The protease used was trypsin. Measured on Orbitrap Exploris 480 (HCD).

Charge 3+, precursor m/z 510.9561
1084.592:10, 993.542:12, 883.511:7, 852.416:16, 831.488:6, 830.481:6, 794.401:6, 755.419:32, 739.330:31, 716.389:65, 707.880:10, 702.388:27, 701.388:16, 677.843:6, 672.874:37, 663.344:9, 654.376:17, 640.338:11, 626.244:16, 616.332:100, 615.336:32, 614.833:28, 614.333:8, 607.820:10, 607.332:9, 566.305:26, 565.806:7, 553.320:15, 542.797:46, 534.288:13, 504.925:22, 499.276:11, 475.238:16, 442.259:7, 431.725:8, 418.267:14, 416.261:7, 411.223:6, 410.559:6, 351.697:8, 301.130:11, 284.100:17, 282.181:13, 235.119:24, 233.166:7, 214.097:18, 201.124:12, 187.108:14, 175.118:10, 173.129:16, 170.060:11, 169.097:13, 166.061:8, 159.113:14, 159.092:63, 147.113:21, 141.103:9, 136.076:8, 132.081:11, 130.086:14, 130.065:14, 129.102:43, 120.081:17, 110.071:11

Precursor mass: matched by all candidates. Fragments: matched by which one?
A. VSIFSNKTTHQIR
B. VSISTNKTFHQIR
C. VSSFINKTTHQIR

A
Ion types: b and y; matched: 15 for A, 7 for B and 12 for C.

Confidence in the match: probable, 90%
Fragment matches:
  110.071 Imm-H
  120.081 Imm-F
  159.113 a2
  169.097 b2-18
  173.129 SI-28 internal
  175.118 y1
  187.108 b2
  201.124 SI internal
  282.181 b3-18
  411.223 y10^3
  416.261 y3
  442.259 y7^2
  499.276 y8^2
  534.288 b5
  542.797 y9^2
  553.320 y4
  607.332 y10-18^2
  607.820 y10-17^2
  616.332 y10^2
  654.376 y5
  672.874 y11^2
  707.880 y12-17^2
  716.389 y12^2
  755.419 y6
  883.511 y7
  1084.592 y9